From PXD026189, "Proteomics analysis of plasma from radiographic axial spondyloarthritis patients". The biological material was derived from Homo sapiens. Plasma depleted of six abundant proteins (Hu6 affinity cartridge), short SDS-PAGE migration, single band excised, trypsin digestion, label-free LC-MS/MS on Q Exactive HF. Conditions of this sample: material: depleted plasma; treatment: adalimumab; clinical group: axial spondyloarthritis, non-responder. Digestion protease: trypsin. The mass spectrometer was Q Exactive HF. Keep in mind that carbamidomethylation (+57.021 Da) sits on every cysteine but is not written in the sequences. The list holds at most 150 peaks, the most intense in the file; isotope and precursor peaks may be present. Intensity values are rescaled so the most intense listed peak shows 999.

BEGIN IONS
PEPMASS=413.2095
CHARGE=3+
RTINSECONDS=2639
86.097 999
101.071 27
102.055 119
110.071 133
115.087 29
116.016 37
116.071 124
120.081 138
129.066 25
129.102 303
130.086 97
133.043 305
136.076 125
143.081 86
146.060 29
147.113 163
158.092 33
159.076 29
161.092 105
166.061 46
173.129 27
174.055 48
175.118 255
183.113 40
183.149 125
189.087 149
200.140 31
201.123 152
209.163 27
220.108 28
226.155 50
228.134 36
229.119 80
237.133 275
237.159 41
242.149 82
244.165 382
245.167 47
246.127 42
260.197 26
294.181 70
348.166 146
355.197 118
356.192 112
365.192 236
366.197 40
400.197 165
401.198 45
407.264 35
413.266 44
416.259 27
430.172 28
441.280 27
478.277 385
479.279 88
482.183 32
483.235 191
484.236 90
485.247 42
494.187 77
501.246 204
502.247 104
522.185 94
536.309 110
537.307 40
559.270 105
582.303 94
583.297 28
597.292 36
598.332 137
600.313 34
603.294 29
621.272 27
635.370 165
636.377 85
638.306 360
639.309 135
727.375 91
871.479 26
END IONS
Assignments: [(175.118, "y1"), (365.192, "y2"), (478.277, "y3"), (638.306, "y4"), (237.133, "b2"), (400.197, "b3"), (501.246, "b4"), (600.313, "b5"), (158.092, "y1-NH3"), (348.166, "y2-NH3"), (483.235, "b4-H2O"), (582.303, "b5-H2O"), (173.129, "internal TV-CO"), (183.113, "internal TV-H2O"), (201.123, "internal TV"), (86.097, "imm(L/I)"), (110.071, "imm(H)"), (133.043, "imm(C(cam))"), (136.076, "imm(Y)"), (366.197, "y2 iso1"), (401.198, "b3 iso1"), (479.279, "y3 iso1"), (484.236, "b4-H2O iso1"), (502.247, "b4 iso1"), (639.309, "y4 iso1")]
Candidate sequences: {"VHYTVCIW[Trp->Kynurenin]R": "90%"}
Formula: C56H84N16O14S; Monoisotopic mass: 1236.6074 Da; Share of listed intensity explained: 53%; Backbone bonds with an ion: 7 of 8; Order taken from the database: V1-H2